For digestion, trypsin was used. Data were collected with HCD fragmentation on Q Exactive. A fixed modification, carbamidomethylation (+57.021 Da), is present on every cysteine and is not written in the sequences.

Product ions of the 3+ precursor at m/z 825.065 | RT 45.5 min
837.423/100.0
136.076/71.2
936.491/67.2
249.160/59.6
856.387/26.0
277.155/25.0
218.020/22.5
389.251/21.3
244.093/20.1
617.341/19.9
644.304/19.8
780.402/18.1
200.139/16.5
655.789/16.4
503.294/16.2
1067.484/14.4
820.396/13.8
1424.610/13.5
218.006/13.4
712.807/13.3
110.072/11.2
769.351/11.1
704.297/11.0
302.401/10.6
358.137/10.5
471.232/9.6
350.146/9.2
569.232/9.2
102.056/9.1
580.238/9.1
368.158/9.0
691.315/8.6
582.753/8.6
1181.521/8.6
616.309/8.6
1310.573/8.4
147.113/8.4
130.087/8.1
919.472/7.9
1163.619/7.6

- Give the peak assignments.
  m/z 147.113: y1
m/z 389.251: y2
m/z 503.294: y3
m/z 617.341: y4
m/z 780.402: y5
m/z 837.423: y6
m/z 936.491: y7
m/z 1163.619: y9
m/z 277.155: b2
m/z 644.304: b5
m/z 856.387: b7
m/z 1067.484: b9
m/z 1181.521: b10
m/z 1310.573: b11
m/z 655.789: b11²⁺
m/z 1424.610: b12
m/z 712.807: b12²⁺
m/z 769.351: b13²⁺
m/z 130.087: y1-NH3
m/z 820.396: y6-NH3
m/z 919.472: y7-NH3
m/z 582.753: b10-NH3²⁺
m/z 704.297: b12-NH3²⁺
m/z 249.160: a2
m/z 616.309: a5
m/z 244.093: int. NE
m/z 350.146: int. HPD
m/z 358.137: int. NNE
m/z 368.158: int. TEH
m/z 471.232: int. NNK[+114.0429]
m/z 569.232: int. PNNEN
m/z 102.056: Imm-E
m/z 110.072: Imm-H
m/z 136.076: Imm-Y

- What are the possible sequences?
  YLTEHPDPNNENIVGYNNK[+114.0429]K, 99%

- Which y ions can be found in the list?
  y1, y2, y3, y4, y5, y6, y7 and y9.

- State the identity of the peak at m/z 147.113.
  m/z 147.113 is y1: the last residue (K), charge 1+.

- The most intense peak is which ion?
  m/z 837.423 is assigned as y6, that is, the last 6 residues (GYNNKK), charge 1+.

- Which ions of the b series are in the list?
  b2, b5, b7, b9, b10, b11, b12 and b13.